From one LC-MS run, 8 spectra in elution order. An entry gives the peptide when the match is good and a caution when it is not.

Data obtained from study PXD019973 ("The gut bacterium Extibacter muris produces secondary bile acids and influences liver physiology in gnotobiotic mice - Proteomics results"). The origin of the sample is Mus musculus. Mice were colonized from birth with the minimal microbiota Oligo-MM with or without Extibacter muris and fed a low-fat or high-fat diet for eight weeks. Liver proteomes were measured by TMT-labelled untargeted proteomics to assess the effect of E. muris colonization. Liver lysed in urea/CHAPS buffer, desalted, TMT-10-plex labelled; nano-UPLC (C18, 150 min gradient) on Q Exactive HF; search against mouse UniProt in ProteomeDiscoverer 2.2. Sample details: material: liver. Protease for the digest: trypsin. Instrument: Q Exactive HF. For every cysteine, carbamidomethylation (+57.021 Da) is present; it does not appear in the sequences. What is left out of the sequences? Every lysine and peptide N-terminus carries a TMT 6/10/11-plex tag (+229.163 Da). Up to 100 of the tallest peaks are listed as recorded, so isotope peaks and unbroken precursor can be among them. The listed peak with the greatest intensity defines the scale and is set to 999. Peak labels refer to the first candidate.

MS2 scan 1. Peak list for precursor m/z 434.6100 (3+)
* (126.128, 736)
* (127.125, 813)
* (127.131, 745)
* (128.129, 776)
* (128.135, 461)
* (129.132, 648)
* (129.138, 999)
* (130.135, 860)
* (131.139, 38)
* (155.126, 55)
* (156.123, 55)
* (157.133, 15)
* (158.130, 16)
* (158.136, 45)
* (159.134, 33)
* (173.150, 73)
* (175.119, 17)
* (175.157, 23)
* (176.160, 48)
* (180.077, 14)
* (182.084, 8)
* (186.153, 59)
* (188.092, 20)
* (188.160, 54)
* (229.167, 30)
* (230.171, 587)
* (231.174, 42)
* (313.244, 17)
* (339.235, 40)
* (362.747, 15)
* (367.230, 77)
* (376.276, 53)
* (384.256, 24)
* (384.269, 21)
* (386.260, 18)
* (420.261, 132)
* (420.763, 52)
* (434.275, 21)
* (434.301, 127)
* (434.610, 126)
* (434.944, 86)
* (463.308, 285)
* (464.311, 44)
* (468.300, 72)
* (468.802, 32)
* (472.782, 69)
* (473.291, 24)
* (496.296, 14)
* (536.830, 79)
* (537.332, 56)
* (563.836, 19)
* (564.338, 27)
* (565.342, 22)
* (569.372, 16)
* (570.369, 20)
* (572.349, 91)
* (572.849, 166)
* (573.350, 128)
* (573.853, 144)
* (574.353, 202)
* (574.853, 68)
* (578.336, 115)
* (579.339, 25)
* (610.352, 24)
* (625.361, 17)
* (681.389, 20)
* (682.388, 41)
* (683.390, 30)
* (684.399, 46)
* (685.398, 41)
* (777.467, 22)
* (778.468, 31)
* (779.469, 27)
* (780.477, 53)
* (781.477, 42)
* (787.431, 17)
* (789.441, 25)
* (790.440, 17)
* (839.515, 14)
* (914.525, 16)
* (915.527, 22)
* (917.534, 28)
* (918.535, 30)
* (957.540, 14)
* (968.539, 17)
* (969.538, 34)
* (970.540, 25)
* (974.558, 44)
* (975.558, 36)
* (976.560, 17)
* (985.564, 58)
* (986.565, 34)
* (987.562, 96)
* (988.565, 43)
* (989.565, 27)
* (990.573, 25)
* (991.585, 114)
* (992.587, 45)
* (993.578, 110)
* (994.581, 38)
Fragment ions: -
Sequence: no reliable match
Measured neutral mass: 1300.808 Da

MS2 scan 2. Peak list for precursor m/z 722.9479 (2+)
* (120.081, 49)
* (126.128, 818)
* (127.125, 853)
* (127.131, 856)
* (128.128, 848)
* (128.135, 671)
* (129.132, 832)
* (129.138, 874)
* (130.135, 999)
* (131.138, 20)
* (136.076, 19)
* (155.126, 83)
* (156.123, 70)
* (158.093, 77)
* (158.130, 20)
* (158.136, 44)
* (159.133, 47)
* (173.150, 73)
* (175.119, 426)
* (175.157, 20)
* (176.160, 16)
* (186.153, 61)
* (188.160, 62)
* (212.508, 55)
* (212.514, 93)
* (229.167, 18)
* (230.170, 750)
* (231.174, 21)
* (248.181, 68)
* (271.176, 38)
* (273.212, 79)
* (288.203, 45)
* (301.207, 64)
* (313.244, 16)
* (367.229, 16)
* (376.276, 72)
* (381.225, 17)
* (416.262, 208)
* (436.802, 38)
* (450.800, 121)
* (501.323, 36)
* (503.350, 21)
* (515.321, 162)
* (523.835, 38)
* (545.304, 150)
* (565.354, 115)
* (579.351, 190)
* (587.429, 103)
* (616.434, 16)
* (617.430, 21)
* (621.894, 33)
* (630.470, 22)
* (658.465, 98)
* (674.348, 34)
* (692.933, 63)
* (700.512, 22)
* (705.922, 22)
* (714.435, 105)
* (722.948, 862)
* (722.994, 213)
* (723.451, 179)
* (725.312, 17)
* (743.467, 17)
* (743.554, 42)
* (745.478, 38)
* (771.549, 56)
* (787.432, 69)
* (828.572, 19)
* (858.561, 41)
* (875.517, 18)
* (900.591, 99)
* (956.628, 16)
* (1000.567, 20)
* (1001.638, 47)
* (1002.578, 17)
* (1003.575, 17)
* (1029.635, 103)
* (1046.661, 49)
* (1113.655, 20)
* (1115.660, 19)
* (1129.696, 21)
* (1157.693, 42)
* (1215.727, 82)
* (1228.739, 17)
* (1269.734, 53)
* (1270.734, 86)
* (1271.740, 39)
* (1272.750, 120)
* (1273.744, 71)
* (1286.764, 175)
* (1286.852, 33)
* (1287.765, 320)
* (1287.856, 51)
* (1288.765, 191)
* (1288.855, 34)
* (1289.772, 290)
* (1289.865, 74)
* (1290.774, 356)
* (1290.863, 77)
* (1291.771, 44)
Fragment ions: {"126.128": "reporter", "127.125": "reporter", "127.131": "reporter", "128.128": "reporter", "128.135": "reporter", "129.132": "reporter", "129.138": "reporter", "130.135": "reporter", "131.138": "reporter", "158.093": "y1-NH3", "175.119": "y1", "230.170": "whole tag", "231.174": "whole tag 13C", "271.176": "y2-NH3", "273.212": "a1", "288.203": "y2", "301.207": "b1", "416.262": "y3", "450.800": "b4++", "515.321": "b5++", "545.304": "y4", "579.351": "b6++", "630.470": "a2", "658.465": "b2", "674.348": "y5", "714.435": "prec-NH3++", "722.948": "prec++", "723.451": "prec++ 13C", "743.554": "a3", "771.549": "b3", "787.432": "y6", "900.591": "b4", "1001.638": "a5", "1029.635": "b5", "1129.696": "a6", "1157.693": "b6"}
Sequence: AKLEEQLR
Reliability: 90%
Runners-up: -
Explained intensity: 73%
Measured neutral mass: 1443.881 Da

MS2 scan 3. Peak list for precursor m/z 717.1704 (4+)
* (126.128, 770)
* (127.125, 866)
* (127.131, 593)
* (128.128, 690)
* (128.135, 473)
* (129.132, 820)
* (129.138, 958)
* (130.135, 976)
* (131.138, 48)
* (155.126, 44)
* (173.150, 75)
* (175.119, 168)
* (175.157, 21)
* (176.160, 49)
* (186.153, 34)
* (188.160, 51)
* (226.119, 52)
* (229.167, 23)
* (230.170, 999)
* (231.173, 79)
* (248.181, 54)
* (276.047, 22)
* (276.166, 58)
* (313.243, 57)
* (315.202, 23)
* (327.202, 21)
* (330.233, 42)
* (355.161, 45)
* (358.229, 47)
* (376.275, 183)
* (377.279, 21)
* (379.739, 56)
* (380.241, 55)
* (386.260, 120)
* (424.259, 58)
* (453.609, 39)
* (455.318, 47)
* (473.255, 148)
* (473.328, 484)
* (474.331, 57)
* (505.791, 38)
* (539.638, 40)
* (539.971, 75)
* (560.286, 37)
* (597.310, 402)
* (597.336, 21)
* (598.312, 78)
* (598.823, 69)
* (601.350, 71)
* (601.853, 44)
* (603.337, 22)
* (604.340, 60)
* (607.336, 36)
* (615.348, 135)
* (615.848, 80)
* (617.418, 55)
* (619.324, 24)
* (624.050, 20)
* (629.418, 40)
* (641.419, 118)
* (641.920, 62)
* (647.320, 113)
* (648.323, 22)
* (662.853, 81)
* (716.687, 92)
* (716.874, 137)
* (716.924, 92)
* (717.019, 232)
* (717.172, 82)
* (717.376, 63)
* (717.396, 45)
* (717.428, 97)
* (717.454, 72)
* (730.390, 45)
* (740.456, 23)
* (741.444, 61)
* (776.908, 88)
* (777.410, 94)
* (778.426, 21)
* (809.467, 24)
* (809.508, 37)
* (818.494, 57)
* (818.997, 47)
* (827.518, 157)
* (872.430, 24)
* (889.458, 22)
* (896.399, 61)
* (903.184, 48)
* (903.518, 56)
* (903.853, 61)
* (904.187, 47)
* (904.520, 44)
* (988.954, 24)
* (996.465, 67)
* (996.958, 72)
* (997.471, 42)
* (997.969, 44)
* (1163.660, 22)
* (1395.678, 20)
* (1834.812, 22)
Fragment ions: {"126.128": "reporter", "127.125": "reporter", "127.131": "reporter", "128.128": "reporter", "128.135": "reporter", "129.132": "reporter", "129.138": "reporter", "130.135": "reporter", "131.138": "reporter", "230.170": "whole tag", "231.173": "whole tag 13C", "330.233": "a1", "355.161": "internal PQE", "358.229": "b1", "376.275": "y1", "377.279": "y1 13C", "455.318": "y2-H2O", "473.255": "b2", "473.328": "y2", "474.331": "y2 13C", "560.286": "b3", "615.348": "b7++", "615.848": "b7++ 13C", "619.324": "a4", "629.418": "y4", "641.419": "y8++", "641.920": "y8++ 13C", "647.320": "b4", "648.323": "b4 13C", "716.924": "prec++++", "717.172": "prec++++ 13C", "717.428": "prec++++ 13C2", "809.467": "internal PQEPK", "809.508": "y6-H2O", "818.494": "y11++", "818.997": "y11++ 13C", "827.518": "y6", "872.430": "b6"}
Sequence: QDSSPQKPQEPKPTGVPK isolated at M+1
Reliability: 99%
Runners-up: -
Explained intensity: 72%
Measured neutral mass: 2864.652 Da (M+1 peak)

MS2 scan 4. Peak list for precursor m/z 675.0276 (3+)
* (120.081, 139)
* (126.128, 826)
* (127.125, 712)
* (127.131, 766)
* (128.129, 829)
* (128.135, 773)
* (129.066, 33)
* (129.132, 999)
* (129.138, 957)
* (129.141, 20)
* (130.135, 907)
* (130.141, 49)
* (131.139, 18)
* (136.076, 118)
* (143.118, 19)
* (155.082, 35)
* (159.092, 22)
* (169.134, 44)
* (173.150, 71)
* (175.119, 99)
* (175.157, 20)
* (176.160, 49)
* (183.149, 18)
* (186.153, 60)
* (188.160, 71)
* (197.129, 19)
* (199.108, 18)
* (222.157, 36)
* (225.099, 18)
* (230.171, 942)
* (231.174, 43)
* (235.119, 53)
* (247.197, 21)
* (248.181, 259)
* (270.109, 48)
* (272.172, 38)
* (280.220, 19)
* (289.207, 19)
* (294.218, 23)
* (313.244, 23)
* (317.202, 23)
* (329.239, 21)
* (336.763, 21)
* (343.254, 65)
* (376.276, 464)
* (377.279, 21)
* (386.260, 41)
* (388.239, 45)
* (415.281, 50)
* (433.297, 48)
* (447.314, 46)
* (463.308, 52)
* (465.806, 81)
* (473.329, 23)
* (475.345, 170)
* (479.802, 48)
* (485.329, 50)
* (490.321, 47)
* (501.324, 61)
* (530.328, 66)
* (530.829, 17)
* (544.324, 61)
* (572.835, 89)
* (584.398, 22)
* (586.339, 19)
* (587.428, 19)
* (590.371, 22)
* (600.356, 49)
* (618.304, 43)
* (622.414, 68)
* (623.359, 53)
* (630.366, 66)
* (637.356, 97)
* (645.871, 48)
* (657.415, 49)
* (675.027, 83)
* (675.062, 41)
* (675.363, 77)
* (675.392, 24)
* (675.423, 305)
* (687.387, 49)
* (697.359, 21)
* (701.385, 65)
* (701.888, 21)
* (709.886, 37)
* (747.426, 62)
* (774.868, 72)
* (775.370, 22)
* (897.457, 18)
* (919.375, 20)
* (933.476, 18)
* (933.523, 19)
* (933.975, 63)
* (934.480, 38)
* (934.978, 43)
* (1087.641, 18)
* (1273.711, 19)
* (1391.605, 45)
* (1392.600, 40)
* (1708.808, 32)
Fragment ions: {"126.128": "reporter", "127.125": "reporter", "127.131": "reporter", "128.129": "reporter", "128.135": "reporter", "129.132": "reporter", "129.138": "reporter", "129.141": "reporter", "130.135": "reporter", "130.141": "reporter", "131.139": "reporter", "230.171": "whole tag", "231.174": "whole tag 13C", "289.207": "a1", "317.202": "b1", "376.276": "y1", "377.279": "y1 13C", "388.239": "b2", "473.329": "a3", "475.345": "y2", "501.324": "b3", "630.366": "b4", "675.027": "prec+++", "675.363": "prec+++ 13C", "697.359": "y10++", "774.868": "b12++", "775.370": "b12++ 13C"}
Sequence: SALEHSVQCAVDVK + a sodium ion in place of a proton (+21.982 Da) (site open)
Reliability: 40%
Runners-up: -
Measured neutral mass: 2022.061 Da

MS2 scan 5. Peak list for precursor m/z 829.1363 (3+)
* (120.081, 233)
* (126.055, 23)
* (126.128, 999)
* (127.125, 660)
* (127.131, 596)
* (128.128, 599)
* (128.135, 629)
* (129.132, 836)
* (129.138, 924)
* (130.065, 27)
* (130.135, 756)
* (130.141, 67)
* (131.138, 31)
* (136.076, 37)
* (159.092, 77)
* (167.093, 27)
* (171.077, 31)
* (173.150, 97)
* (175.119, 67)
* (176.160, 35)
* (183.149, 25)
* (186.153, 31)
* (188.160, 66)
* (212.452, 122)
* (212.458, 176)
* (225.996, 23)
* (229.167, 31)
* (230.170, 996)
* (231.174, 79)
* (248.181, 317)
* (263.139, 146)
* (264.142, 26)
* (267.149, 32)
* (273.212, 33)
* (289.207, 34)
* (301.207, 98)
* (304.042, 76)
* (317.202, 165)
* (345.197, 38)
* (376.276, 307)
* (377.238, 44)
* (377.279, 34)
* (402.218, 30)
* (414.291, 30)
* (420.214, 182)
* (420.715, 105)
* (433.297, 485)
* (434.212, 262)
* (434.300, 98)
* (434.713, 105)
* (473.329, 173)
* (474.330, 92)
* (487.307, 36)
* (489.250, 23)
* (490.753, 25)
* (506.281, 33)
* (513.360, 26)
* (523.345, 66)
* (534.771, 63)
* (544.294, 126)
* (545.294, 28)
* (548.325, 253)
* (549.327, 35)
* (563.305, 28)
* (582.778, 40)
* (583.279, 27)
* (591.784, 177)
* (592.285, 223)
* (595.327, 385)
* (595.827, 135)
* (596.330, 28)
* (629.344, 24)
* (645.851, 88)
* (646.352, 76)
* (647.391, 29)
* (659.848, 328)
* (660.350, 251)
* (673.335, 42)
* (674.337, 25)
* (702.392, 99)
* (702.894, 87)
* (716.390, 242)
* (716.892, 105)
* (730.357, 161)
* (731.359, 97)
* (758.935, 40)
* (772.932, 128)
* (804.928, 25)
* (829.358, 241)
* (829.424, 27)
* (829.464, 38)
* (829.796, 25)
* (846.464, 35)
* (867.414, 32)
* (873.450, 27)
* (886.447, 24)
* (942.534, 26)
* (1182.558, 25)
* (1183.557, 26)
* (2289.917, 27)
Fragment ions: {"120.081": "imm. F", "126.128": "reporter", "127.125": "reporter", "127.131": "reporter", "128.128": "reporter", "128.135": "reporter", "129.132": "reporter", "129.138": "reporter", "130.135": "reporter", "130.141": "reporter", "131.138": "reporter", "230.170": "whole tag", "231.174": "whole tag 13C", "289.207": "a1", "317.202": "b1", "376.276": "y1", "377.279": "y1 13C", "433.297": "y2", "434.300": "y2 13C", "548.325": "y3", "549.327": "y3 13C", "595.327": "b7++", "595.827": "b7++ 13C", "596.330": "b7++ 13C2", "647.391": "y4", "659.848": "b8++", "660.350": "b8++ 13C", "716.390": "b9++", "716.892": "b9++ 13C", "772.932": "b10++", "846.464": "b11++", "873.450": "internal PSKESD"}
Sequence: SPSKESDELIFFVN(deam)GK
Reliability: 90%
Runners-up: -
Explained intensity: 68%
Measured neutral mass: 2484.387 Da

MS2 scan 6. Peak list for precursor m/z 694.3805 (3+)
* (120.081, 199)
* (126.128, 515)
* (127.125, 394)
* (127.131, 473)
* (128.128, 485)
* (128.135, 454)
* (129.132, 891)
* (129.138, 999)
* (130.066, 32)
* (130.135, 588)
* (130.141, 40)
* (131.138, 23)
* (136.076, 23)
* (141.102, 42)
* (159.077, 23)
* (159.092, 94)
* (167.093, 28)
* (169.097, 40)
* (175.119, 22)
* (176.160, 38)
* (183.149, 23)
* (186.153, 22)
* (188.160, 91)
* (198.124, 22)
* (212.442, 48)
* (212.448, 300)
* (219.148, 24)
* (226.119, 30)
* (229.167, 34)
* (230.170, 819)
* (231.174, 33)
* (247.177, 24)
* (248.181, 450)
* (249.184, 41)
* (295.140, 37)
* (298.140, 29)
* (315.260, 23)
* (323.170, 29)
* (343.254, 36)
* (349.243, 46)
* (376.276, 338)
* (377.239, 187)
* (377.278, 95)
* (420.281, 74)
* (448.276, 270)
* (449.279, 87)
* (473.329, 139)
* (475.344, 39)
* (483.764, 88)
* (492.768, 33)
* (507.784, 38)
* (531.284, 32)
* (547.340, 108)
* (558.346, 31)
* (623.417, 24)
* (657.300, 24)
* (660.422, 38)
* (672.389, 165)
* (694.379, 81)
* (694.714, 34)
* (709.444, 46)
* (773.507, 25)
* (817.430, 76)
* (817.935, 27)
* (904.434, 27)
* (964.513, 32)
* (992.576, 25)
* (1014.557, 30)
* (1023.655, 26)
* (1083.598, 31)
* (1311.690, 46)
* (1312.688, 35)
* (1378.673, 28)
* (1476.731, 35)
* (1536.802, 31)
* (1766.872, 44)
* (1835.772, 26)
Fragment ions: {"120.081": "imm. F", "126.128": "reporter", "127.125": "reporter", "127.131": "reporter", "128.128": "reporter", "128.135": "reporter", "129.132": "reporter", "129.138": "reporter", "130.135": "reporter", "130.141": "reporter", "131.138": "reporter", "159.092": "imm. W", "230.170": "whole tag", "231.174": "whole tag 13C", "323.170": "internal PPQ", "349.243": "a1", "376.276": "y1", "377.239": "b1", "377.278": "y1 13C", "420.281": "a2", "448.276": "b2", "449.279": "b2 13C", "475.344": "y2", "694.379": "prec+++", "694.714": "prec+++ 13C", "709.444": "y4", "817.430": "y12++", "817.935": "y12++ 13C", "992.576": "y6", "1311.690": "y9", "1312.688": "y9 13C", "1536.802": "y11"}
Sequence: FAPPQPAEPWSFVK and a sodium ion in place of a proton (+21.982 Da), position not fixed by the fragments
Reliability: 90%
Runners-up: -
Measured neutral mass: 2080.120 Da

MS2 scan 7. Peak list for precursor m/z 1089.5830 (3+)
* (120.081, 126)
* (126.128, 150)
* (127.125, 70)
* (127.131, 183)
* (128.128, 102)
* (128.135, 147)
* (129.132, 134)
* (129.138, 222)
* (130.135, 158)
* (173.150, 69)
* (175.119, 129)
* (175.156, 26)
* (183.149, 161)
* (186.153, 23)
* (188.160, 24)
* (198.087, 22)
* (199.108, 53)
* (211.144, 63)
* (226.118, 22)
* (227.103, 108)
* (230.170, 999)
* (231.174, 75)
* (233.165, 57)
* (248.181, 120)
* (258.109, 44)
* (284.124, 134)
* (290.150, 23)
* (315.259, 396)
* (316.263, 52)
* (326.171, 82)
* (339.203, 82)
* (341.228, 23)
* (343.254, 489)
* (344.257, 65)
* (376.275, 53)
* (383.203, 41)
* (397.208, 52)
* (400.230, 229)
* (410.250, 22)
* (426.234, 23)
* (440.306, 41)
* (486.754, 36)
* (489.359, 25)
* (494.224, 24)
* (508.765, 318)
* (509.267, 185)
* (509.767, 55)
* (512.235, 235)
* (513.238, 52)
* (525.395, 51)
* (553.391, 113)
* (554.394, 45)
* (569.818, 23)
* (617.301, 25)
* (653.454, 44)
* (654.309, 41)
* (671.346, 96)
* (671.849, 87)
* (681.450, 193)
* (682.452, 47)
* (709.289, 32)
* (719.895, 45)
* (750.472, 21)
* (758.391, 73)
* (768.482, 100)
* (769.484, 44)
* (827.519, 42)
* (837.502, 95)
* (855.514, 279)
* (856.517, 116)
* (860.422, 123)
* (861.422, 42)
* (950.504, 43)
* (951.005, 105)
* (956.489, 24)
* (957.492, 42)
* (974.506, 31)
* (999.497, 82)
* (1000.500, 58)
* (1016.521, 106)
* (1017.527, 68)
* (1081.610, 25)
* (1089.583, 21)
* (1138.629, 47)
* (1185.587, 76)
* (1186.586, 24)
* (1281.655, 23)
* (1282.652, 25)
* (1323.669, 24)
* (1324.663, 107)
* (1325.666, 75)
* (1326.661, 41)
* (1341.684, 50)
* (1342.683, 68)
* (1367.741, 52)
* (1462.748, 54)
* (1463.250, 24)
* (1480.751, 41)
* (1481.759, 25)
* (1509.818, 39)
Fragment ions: {"120.081": "imm. F", "126.128": "reporter", "127.125": "reporter", "127.131": "reporter", "128.128": "reporter", "128.135": "reporter", "129.132": "reporter", "129.138": "reporter", "130.135": "reporter", "175.119": "y1", "183.149": "internal PL-CO", "199.108": "internal PE-CO", "211.144": "internal PL", "226.118": "internal PGA", "227.103": "internal PE", "230.170": "whole tag", "231.174": "whole tag 13C", "258.109": "internal DAA", "284.124": "internal PEG", "290.150": "internal AAF", "315.259": "a1", "316.263": "a1 13C", "326.171": "internal PLD", "339.203": "internal PLQ", "343.254": "b1", "344.257": "b1 13C", "383.203": "y4-NH3", "397.208": "internal PEGL", "400.230": "y4", "426.234": "internal PLQS", "440.306": "b2", "508.765": "y10++", "509.267": "y10++ 13C", "509.767": "y10++ 13C2", "512.235": "internal PEGLD", "513.238": "internal PEGLD 13C", "525.395": "a3", "553.391": "b3", "554.394": "b3 13C", "653.454": "a4", "671.346": "y13++", "671.849": "y13++ 13C", "681.450": "b4", "682.452": "b4 13C", "750.472": "b5-H2O", "768.482": "b5", "769.484": "b5 13C", "827.519": "a6", "837.502": "b6-H2O", "855.514": "b6", "856.517": "b6 13C", "950.504": "y19++", "951.005": "y19++ 13C", "999.497": "y10-NH3", "1000.500": "y10-NH3 13C", "1016.521": "y10", "1017.527": "y10 13C", "1081.610": "b8", "1138.629": "b9", "1323.669": "y13-H2O", "1324.663": "y13-NH3", "1325.666": "y13-NH3 13C", "1326.661": "y13-NH3 13C2", "1341.684": "y13", "1342.683": "y13 13C", "1480.751": "y15-NH3", "1481.759": "y15-NH3 13C"}
Sequence: LPLQSSPEGLDAAFIGVPLDTGTSNRPGAR isolated at M+1
Reliability: 35%
Runners-up: -
Measured neutral mass: 3265.727 Da (M+1 peak)

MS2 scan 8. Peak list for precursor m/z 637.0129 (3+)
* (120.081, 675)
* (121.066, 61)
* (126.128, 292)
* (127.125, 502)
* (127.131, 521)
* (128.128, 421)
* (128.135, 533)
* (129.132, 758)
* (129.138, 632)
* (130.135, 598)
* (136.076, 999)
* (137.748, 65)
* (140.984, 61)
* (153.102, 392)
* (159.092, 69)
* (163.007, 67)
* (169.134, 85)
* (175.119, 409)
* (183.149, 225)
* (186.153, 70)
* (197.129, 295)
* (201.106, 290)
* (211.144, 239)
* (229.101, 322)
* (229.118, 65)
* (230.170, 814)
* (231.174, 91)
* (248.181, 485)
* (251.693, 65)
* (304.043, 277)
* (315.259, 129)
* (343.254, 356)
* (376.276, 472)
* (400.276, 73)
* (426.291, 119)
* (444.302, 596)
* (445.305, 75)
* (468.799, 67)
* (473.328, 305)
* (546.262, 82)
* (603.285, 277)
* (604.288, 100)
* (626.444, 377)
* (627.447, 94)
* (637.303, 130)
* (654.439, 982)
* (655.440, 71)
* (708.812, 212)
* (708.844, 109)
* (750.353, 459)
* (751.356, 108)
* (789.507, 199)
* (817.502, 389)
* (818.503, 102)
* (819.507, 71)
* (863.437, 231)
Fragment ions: {"120.081": "imm. F", "126.128": "reporter", "127.125": "reporter", "127.131": "reporter", "128.128": "reporter", "128.135": "reporter", "129.132": "reporter", "129.138": "reporter", "130.135": "reporter", "136.076": "imm. Y", "175.119": "y1", "183.149": "internal PL-CO", "201.106": "internal PM-CO", "211.144": "internal PL", "229.101": "internal PM", "230.170": "whole tag", "231.174": "whole tag 13C", "315.259": "a1", "343.254": "b1", "426.291": "b2-H2O", "444.302": "b2", "445.305": "b2 13C", "546.262": "y5", "603.285": "y6", "604.288": "y6 13C", "626.444": "a4", "627.447": "a4 13C", "654.439": "b4", "655.440": "b4 13C", "750.353": "y7", "751.356": "y7 13C", "789.507": "a5", "817.502": "b5", "818.503": "b5 13C", "819.507": "b5 13C2", "863.437": "y8"}
Sequence: LTPLYPMLFGGGQER isolated at M+1
Reliability: 99%
Runners-up: -
Explained intensity: 79%
From protein: Selenocysteine lyase (Scly, Q9JLI6)
Location: 264-278
Species: Mus musculus
Measured neutral mass: 1908.017 Da (M+1 peak)